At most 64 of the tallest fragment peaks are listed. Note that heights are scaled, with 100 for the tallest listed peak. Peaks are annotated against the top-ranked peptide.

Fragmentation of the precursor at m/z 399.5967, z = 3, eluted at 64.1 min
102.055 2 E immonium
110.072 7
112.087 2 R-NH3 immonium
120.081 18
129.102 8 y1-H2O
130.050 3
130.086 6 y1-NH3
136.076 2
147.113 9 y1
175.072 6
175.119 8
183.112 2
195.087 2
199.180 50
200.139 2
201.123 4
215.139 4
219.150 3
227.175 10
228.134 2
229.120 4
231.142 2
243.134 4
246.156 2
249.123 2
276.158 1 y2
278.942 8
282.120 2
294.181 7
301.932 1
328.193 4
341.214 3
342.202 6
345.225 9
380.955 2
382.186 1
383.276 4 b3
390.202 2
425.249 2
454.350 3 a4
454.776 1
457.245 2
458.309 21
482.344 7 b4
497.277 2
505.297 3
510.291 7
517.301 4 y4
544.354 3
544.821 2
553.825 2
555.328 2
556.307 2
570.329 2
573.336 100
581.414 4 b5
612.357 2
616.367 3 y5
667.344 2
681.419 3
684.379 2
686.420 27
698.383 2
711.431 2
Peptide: RILVVVLQEK 90%
Molecular formula: C55H101N15O14
Theoretical neutral mass: 1195.7652 Da
Bond coverage: 6 of 9
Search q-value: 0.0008
Species: Mus musculus
Precursor neutral mass: 1195.768 Da

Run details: Sampled organism(s): Mus musculus. The sample: strain: C57BL/10J; extract: SDS lysate, MED FASP LysC and trypsin digest. Protein cleavage by trypsin. Peptides were fragmented with HCD and the spectra were recorded on Q Exactive HF.